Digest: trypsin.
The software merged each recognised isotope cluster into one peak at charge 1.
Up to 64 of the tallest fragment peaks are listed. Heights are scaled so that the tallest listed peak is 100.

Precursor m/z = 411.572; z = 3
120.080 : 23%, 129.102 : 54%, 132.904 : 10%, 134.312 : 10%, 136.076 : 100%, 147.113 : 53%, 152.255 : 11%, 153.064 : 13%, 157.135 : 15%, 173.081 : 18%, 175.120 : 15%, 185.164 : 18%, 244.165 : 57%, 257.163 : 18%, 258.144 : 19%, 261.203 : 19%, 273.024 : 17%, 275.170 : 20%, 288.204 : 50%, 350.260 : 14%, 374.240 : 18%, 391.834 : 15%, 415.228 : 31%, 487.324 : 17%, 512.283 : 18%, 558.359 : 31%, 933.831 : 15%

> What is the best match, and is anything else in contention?
KTNAPYALVQK, confident

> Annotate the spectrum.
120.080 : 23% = none, 129.102 : 54% = y1-H2O, 132.904 : 10% = none, 134.312 : 10% = none, 136.076 : 100% = Y immonium, 147.113 : 53% = y1, 152.255 : 11% = none, 153.064 : 13% = none, 157.135 : 15% = none, 173.081 : 18% = none, 175.120 : 15% = none, 185.164 : 18% = none, 244.165 : 57% = y4^2, 257.163 : 18% = none, 258.144 : 19% = y2-NH3, 261.203 : 19% = none, 273.024 : 17% = none, 275.170 : 20% = y2, 288.204 : 50% = none, 350.260 : 14% = none, 374.240 : 18% = y3, 391.834 : 15% = none, 415.228 : 31% = b4, 487.324 : 17% = y4, 512.283 : 18% = b5, 558.359 : 31% = y5, 933.831 : 15% = none

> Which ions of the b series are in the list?
b4 and b5.

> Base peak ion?
The signal at m/z 136.076 corresponds to Y immonium, namely the immonium ion of tyrosine.

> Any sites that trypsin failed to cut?
Count: 1. Location: after K1.